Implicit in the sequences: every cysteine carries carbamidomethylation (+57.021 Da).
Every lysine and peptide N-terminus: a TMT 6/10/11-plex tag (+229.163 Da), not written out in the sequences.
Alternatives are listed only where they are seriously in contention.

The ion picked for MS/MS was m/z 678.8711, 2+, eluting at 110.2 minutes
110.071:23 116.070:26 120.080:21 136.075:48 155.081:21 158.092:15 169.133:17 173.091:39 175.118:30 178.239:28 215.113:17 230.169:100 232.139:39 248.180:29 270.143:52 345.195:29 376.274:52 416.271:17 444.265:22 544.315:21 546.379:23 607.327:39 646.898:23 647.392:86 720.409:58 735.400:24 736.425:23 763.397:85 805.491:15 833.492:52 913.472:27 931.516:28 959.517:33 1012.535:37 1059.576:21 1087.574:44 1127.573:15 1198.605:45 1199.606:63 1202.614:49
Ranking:
- DVYLLYEGR 99%
Mods: only the fixed ones
Molecular formula: C60[13C]4H98N13[15N]O18
Precursor mass error: -0.9 ppm
Bond coverage: 7 of 8
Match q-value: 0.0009
Organism: Felis catus
Measured neutral mass: 1355.728 Da
Residues whose order the peaks leave open: Y6-E7
Annotation: 230.169 tag ion; 720.409 b4; 833.492 b5; 136.075 immonium Y; 232.139 y2; 607.327 b3; 1012.535 y8; 175.118 y1; 345.195 b1; 913.472 y7; 444.265 b2; 416.271 a2; 215.113 y2-17; 158.092 y1-17

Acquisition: Sampled organism(s): Felis catus. Proteins were cut into peptides with trypsin. Instrument = Orbitrap Fusion Lumos.